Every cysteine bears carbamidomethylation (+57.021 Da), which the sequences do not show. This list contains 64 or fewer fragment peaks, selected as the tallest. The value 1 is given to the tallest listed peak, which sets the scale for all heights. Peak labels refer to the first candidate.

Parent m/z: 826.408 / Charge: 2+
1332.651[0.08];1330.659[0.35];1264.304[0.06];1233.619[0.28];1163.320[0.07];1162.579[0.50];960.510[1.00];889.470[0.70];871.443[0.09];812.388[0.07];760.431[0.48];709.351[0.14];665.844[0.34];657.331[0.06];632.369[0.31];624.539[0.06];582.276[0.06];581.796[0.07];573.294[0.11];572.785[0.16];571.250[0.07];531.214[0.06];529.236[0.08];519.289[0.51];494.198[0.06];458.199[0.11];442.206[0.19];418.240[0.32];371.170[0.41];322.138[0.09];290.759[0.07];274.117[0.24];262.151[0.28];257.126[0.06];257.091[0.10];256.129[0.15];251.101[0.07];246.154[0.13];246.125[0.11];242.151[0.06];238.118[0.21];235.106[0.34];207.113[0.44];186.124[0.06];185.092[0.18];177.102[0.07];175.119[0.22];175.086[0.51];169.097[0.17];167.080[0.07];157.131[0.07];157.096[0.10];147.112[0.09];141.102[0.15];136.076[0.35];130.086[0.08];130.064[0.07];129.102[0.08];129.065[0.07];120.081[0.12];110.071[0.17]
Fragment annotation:
  129.10 internal GV-CO
  136.08 immonium Y
  141.10 internal PA-CO
  157.10 internal GV
  167.08 internal SP-H2O
  169.10 internal PA
  175.12 y1
  185.09 internal SP
  207.11 a2
  235.11 b2
  238.12 internal SPA-H2O
  242.15 internal QI
  246.13 internal AW(ox)-CO
  251.10 internal YS
  256.13 internal SPA
  262.15 y2
  274.12 internal AW(ox)
  322.14 b3
  371.17 internal PAW(ox)
  418.24 y4
  442.21 internal PAW(ox)A
  519.29 y5
  531.21 internal W(ox)AEQ
  571.25 internal PAW(ox)AE
  572.79 y10-H2O++
  581.80 y10++
  632.37 y6
  657.33 y12-NH3++
  665.84 y12++
  709.35 y13++
  760.43 y7
  889.47 y8
  960.51 y9
  1162.58 y10
  1233.62 y11
  1330.66 y12
Match: AYSPAW(ox)AEQITGVSR
How sure: fairly confident, 90%
Intensity explained: 79%; Bonds covered: 12 of 14; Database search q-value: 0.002; Residues the ladder does not order: A1-Y2, G12-V13

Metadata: Protein cleavage by trypsin. Mass spectrometer: Q Exactive. Fragmentation method: HCD.